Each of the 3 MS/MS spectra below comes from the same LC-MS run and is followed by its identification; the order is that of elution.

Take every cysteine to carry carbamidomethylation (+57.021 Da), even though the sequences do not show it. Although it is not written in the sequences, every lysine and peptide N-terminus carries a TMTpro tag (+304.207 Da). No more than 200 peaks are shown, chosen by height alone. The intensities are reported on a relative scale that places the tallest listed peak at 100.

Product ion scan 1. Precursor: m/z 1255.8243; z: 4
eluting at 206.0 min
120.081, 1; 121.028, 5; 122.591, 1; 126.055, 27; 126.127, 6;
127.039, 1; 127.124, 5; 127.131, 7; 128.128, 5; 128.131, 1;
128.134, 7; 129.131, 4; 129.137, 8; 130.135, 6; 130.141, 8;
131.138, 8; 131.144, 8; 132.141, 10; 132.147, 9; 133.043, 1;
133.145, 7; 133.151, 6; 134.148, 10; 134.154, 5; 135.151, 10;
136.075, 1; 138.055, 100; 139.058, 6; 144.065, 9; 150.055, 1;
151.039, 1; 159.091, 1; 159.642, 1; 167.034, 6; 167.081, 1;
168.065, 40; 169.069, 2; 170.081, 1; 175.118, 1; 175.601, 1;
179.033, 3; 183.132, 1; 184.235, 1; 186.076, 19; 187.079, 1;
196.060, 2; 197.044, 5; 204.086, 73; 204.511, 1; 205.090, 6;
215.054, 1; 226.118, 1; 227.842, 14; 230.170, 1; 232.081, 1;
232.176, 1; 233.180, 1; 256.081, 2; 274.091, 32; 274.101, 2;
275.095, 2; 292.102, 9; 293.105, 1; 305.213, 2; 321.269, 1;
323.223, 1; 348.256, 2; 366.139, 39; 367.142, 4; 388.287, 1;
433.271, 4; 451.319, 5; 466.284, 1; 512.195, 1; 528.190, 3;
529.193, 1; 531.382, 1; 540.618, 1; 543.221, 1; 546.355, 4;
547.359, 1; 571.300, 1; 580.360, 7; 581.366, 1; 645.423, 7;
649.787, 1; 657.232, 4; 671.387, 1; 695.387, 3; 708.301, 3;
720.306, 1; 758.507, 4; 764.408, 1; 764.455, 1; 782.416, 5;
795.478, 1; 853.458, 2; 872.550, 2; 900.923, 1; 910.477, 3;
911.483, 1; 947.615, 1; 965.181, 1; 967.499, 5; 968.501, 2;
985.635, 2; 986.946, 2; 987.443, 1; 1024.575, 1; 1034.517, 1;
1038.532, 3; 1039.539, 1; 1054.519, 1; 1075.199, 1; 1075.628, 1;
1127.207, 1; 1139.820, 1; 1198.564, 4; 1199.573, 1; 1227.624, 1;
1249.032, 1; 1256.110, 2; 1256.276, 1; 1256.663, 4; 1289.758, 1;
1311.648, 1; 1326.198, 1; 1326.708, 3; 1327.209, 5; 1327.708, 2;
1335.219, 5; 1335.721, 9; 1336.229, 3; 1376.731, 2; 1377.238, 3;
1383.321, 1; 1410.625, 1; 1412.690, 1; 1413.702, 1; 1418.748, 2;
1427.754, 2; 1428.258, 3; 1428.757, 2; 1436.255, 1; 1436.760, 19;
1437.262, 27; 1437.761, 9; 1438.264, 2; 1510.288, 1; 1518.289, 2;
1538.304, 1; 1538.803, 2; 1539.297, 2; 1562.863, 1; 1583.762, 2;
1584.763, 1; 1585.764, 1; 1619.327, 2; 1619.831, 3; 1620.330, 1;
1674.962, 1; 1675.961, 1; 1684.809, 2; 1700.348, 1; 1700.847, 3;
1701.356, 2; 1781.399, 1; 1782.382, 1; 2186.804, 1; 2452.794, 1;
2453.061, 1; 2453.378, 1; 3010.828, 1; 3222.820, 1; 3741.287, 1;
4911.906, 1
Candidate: QLVLN[+2350.8304]LTGNTLCAGGASDEK
Match probability: 90%
Modified residues: an N-glycan of composition HexNAc4Hex5Fuc1NeuAc2 on N5 | Chemical formula: C191[13C]14H341N33[15N]4O103S | Bond coverage: 18 of 19 | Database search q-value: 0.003 | Protein's organism: Homo sapiens
Annotation:
- tag reporter, 126.127
- tag reporter, 127.124
- tag reporter, 127.131
- tag reporter, 128.128
- tag reporter, 128.131
- tag reporter, 128.134
- tag reporter, 129.131
- tag reporter, 129.137
- tag reporter, 130.135
- tag reporter, 130.141
- tag reporter, 131.138
- tag reporter, 131.144
- tag reporter, 132.141
- tag reporter, 132.147
- Imm-C(cam), 133.043
- tag reporter, 133.145
- tag reporter, 133.151
- tag reporter, 134.148
- tag reporter, 134.154
- tag reporter, 135.151
- HexNAc fragment oxonium, 138.055
- HexNAc fragment oxonium isotope, 139.058
- HexNAc fragment oxonium, 144.065
- HexNAc-2H2O oxonium, 168.065
- HexNAc-2H2O oxonium isotope, 169.069
- HexNAc-H2O oxonium, 186.076
- HexNAc-H2O oxonium isotope, 187.079
- HexNAc oxonium, 204.086
- HexNAc oxonium isotope, 205.090
- NeuAc-H2O oxonium, 274.091
- int ASD, 274.101
- NeuAc-H2O oxonium isotope, 275.095
- NeuAc oxonium, 292.102
- NeuAc oxonium isotope, 293.105
- cleaved tag, 305.213
- HexHexNAc oxonium, 366.139
- HexHexNAc oxonium isotope, 367.142
- b(1), 433.271
- y(1), 451.319
- HexHexNAcFuc oxonium, 512.195
- Hex2HexNAc oxonium, 528.190
- Hex2HexNAc oxonium isotope, 529.193
- b(2), 546.355
- b(2) isotope, 547.359
- y(2), 580.360
- y(2) isotope, 581.366
- b(3), 645.423
- HexHexNAcNeuAc oxonium, 657.232
- y(3), 695.387
- b(4), 758.507
- y(4)-H2O, 764.408
- y(4), 782.416
- y(5), 853.458
- b(5), 872.550
- y(6), 910.477
- y(6) isotope, 911.483
- y(7), 967.499
- y(7) isotope, 968.501
- b(6), 985.635
- y(8), 1038.532
- y(8) isotope, 1039.539
- y(9), 1198.564
- y(9) isotope, 1199.573
- y(10), 1311.648
- Y0++, 1335.219
- Y0++ isotope, 1335.721
- Y0++ 2nd isotope, 1336.229
- y(11), 1412.690
- y(11) isotope, 1413.702
- Y1++, 1436.760
- Y1++ isotope, 1437.262
- Y1++ 2nd isotope, 1437.761
- Y1++ 3rd isotope, 1438.264
- Y2++, 1538.304
- Y2++ isotope, 1538.803
- Y2++ 2nd isotope, 1539.297
- y(13), 1583.762
- y(13) isotope, 1584.763
- y(13) 2nd isotope, 1585.764
- Y3++, 1619.327
- Y3++ isotope, 1619.831
- Y3++ 2nd isotope, 1620.330
- y(14), 1684.809
- Y4++, 1700.348
- Y4++ isotope, 1700.847
- Y4++ 2nd isotope, 1701.356

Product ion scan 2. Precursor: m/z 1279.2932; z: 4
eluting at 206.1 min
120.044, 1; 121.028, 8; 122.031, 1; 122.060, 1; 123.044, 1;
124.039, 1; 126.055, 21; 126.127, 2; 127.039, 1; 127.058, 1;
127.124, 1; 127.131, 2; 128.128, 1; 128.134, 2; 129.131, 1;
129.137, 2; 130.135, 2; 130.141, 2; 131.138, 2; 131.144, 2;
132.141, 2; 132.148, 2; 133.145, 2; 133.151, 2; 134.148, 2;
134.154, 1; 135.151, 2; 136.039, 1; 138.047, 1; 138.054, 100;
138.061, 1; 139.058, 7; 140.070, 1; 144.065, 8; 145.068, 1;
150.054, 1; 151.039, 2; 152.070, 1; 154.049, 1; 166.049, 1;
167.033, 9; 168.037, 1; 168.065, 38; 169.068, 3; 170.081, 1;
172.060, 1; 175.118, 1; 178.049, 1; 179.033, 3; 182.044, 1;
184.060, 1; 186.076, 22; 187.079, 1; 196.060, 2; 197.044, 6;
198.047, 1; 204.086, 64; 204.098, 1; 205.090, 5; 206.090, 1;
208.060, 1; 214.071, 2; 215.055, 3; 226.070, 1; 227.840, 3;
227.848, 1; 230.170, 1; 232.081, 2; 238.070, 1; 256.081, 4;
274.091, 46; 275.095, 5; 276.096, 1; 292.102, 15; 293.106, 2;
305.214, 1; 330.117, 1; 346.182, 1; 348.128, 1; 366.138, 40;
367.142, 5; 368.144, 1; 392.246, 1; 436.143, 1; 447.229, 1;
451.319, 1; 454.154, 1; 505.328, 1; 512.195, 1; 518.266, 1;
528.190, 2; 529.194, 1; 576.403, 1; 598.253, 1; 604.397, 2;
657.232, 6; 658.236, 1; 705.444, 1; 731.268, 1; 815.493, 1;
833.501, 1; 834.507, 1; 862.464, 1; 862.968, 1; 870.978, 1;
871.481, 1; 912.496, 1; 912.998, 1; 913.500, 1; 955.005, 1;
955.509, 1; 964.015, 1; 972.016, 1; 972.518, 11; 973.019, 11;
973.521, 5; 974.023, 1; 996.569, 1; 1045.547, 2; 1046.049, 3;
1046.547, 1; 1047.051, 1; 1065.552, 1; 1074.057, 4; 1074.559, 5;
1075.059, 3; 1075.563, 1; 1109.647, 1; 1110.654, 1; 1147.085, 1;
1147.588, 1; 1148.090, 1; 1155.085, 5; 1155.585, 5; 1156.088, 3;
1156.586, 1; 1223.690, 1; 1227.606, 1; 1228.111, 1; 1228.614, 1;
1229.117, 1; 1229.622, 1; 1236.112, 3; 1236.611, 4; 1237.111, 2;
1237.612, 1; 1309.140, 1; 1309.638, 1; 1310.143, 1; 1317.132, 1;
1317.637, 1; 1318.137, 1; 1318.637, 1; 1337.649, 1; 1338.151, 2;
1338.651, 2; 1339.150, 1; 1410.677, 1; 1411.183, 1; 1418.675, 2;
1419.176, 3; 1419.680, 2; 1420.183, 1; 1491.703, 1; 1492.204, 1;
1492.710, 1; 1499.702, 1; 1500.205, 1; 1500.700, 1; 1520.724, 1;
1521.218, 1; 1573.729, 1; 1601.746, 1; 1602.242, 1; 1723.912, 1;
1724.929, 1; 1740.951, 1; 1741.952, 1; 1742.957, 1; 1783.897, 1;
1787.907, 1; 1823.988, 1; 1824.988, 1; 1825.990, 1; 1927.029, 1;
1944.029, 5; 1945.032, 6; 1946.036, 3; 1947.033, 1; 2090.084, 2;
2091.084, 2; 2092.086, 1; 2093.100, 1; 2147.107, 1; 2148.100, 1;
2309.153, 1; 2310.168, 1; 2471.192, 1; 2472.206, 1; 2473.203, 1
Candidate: SLVTQYLN[+3372.1902]ATGNR picked at isotope +1
Match probability: 90%
Modified residues: an N-glycan of composition HexNAc6Hex7Fuc1NeuAc3 on N8 | Chemical formula: C198[13C]7H335N29[15N]2O117 | Bond coverage: 3 of 12 | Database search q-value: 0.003 | Protein's organism: Homo sapiens
Annotation:
- tag reporter, 126.127
- tag reporter, 127.124
- tag reporter, 127.131
- tag reporter, 128.128
- tag reporter, 128.134
- tag reporter, 129.131
- tag reporter, 129.137
- tag reporter, 130.135
- tag reporter, 130.141
- tag reporter, 131.138
- tag reporter, 131.144
- tag reporter, 132.141
- tag reporter, 132.148
- tag reporter, 133.145
- tag reporter, 133.151
- tag reporter, 134.148
- tag reporter, 134.154
- tag reporter, 135.151
- HexNAc fragment oxonium, 138.054
- HexNAc fragment oxonium isotope, 139.058
- HexNAc fragment oxonium, 144.065
- HexNAc fragment oxonium isotope, 145.068
- HexNAc-2H2O oxonium, 168.065
- HexNAc-2H2O oxonium isotope, 169.068
- HexNAc-H2O oxonium, 186.076
- HexNAc-H2O oxonium isotope, 187.079
- HexNAc oxonium, 204.086
- HexNAc oxonium isotope, 205.090
- HexNAc oxonium 2nd isotope, 206.090
- NeuAc-H2O oxonium, 274.091
- NeuAc-H2O oxonium isotope, 275.095
- NeuAc-H2O oxonium 2nd isotope, 276.096
- NeuAc oxonium, 292.102
- NeuAc oxonium isotope, 293.106
- cleaved tag, 305.214
- HexHexNAc oxonium, 366.138
- HexHexNAc oxonium isotope, 367.142
- HexHexNAc oxonium 2nd isotope, 368.144
- b(1), 392.246
- Hex2HexNAc oxonium, 528.190
- Hex2HexNAc oxonium isotope, 529.194
- b(3), 604.397
- HexHexNAcNeuAc oxonium, 657.232
- HexHexNAcNeuAc oxonium isotope, 658.236
- b(5), 833.501
- b(5) isotope, 834.507
- Y0++, 870.978
- Y0++ isotope, 871.481
- Y1++, 972.518
- Y1++ isotope, 973.019
- Y1++ 2nd isotope, 973.521
- Y1++ 3rd isotope, 974.023
- Y1+Fuc++, 1045.547
- Y1+Fuc++ isotope, 1046.049
- Y1+Fuc++ 2nd isotope, 1046.547
- Y1+Fuc++ 3rd isotope, 1047.051
- Y2++, 1074.057
- Y2++ isotope, 1074.559
- Y2++ 2nd isotope, 1075.059
- Y2++ 3rd isotope, 1075.563
- Y3++, 1155.085
- Y3++ isotope, 1155.585
- Y3++ 2nd isotope, 1156.088
- Y3++ 3rd isotope, 1156.586
- Y4++, 1236.112
- Y4++ isotope, 1236.611
- Y4++ 2nd isotope, 1237.111
- Y4++ 3rd isotope, 1237.612
- Y0, 1740.951
- Y0 isotope, 1741.952
- Y0 2nd isotope, 1742.957
- Y1, 1944.029
- Y1 isotope, 1945.032
- Y1 2nd isotope, 1946.036
- Y1 3rd isotope, 1947.033
- Y1+Fuc, 2090.084
- Y1+Fuc isotope, 2091.084
- Y1+Fuc 2nd isotope, 2092.086
- Y1+Fuc 3rd isotope, 2093.100

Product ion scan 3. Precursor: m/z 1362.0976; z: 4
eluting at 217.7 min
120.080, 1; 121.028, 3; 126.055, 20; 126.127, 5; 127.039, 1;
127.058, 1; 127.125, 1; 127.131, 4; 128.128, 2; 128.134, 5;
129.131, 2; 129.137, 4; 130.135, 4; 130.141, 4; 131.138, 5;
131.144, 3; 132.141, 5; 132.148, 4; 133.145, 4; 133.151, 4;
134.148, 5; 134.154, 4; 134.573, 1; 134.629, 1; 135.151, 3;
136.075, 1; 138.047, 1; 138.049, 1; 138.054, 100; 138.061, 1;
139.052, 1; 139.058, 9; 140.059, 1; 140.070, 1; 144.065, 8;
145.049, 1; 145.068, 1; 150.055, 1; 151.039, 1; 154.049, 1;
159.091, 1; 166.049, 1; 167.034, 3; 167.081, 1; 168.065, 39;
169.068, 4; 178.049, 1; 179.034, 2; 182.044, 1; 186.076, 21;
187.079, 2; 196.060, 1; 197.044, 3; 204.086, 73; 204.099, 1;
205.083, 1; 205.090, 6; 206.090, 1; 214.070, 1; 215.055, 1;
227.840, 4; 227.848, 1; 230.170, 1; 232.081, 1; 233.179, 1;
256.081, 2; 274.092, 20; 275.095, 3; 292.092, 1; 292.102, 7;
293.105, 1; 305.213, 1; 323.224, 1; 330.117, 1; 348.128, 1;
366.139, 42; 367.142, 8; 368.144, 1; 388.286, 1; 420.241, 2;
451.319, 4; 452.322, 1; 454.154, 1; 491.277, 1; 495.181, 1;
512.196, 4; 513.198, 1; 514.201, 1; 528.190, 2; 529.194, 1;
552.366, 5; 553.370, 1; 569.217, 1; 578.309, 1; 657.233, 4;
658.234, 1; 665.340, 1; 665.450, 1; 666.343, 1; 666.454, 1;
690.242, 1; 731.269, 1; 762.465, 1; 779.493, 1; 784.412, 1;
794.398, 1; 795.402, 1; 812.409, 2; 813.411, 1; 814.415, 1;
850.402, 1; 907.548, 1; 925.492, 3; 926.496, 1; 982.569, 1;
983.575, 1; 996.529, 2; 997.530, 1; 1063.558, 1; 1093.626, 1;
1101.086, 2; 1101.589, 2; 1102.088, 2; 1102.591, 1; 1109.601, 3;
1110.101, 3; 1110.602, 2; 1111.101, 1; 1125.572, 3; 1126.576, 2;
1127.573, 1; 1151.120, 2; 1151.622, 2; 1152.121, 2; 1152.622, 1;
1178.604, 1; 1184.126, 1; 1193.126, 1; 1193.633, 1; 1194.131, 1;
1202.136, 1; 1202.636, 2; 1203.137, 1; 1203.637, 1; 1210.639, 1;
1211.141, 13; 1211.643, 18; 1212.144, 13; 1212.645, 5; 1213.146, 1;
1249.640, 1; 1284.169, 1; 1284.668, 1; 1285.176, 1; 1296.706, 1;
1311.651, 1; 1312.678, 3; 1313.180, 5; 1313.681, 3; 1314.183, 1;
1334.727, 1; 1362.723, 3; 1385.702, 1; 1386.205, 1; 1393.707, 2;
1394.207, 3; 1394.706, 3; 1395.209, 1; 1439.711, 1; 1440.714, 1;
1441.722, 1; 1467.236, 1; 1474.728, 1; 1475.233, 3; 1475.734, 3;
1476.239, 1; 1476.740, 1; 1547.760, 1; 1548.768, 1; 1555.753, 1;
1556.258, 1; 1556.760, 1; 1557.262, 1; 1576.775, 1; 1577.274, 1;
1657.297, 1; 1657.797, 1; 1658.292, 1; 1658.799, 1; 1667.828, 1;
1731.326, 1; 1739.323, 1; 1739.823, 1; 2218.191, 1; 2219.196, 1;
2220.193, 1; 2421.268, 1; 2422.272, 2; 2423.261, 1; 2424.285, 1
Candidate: DASSFLAEWQNITK carrying about 3227 Da of N-glycan of unsettled composition
Match probability: 90%
Annotation:
- tag reporter, 126.127
- tag reporter, 127.125
- tag reporter, 127.131
- tag reporter, 128.128
- tag reporter, 128.134
- tag reporter, 129.131
- tag reporter, 129.137
- tag reporter, 130.135
- tag reporter, 130.141
- tag reporter, 131.138
- tag reporter, 131.144
- tag reporter, 132.141
- tag reporter, 132.148
- tag reporter, 133.145
- tag reporter, 133.151
- tag reporter, 134.148
- tag reporter, 134.154
- tag reporter, 135.151
- HexNAc fragment oxonium, 138.054
- HexNAc fragment oxonium isotope, 139.058
- HexNAc fragment oxonium, 144.065
- HexNAc fragment oxonium isotope, 145.068
- HexNAc-2H2O oxonium, 168.065
- HexNAc-2H2O oxonium isotope, 169.068
- HexNAc-H2O oxonium, 186.076
- HexNAc-H2O oxonium isotope, 187.079
- HexNAc oxonium, 204.086
- HexNAc oxonium isotope, 205.090
- HexNAc oxonium 2nd isotope, 206.090
- NeuAc-H2O oxonium, 274.092
- NeuAc-H2O oxonium isotope, 275.095
- NeuAc oxonium, 292.102
- NeuAc oxonium isotope, 293.105
- cleaved tag, 305.213
- HexHexNAc oxonium, 366.139
- HexHexNAc oxonium isotope, 367.142
- HexHexNAc oxonium 2nd isotope, 368.144
- b(1), 420.241
- y(1), 451.319
- y(1) isotope, 452.322
- HexHexNAcFuc oxonium, 512.196
- HexHexNAcFuc oxonium isotope, 513.198
- HexHexNAcFuc oxonium 2nd isotope, 514.201
- Hex2HexNAc oxonium, 528.190
- Hex2HexNAc oxonium isotope, 529.194
- y(2), 552.366
- y(2) isotope, 553.370
- b(3), 578.309
- HexHexNAcNeuAc oxonium, 657.233
- HexHexNAcNeuAc oxonium isotope, 658.234
- y(3), 665.450
- y(3) isotope, 666.454
- a(5), 784.412
- b(5), 812.409
- b(5) isotope, 813.411
- b(5) 2nd isotope, 814.415
- b(6), 925.492
- b(6) isotope, 926.496
- b(7), 996.529
- b(7) isotope, 997.530
- Y0++, 1109.601
- Y0++ isotope, 1110.101
- Y0++ 2nd isotope, 1110.602
- Y0++ 3rd isotope, 1111.101
- b(8), 1125.572
- b(8) isotope, 1126.576
- b(8) 2nd isotope, 1127.573
- Y1++, 1211.141
- Y1++ isotope, 1211.643
- Y1++ 2nd isotope, 1212.144
- Y1++ 3rd isotope, 1212.645
- Y2++, 1312.678
- Y2++ isotope, 1313.180
- Y2++ 2nd isotope, 1313.681
- Y2++ 3rd isotope, 1314.183
- Y3++, 1393.707
- Y3++ isotope, 1394.207
- Y3++ 2nd isotope, 1394.706
- Y3++ 3rd isotope, 1395.209
- Y4++, 1474.728
- Y4++ isotope, 1475.233
- Y4++ 2nd isotope, 1475.734
- Y4++ 3rd isotope, 1476.239

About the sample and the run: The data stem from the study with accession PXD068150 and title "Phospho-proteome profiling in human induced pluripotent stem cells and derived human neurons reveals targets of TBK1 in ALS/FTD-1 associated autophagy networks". Derived from Homo sapiens. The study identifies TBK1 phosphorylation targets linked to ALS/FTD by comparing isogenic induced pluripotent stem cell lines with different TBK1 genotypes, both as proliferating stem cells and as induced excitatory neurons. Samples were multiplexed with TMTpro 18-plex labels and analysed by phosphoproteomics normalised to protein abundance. Sample details: method: TMTpro 18-plex, Orbitrap HCD MS2. The digestion used trypsin. Fragmentation: HCD.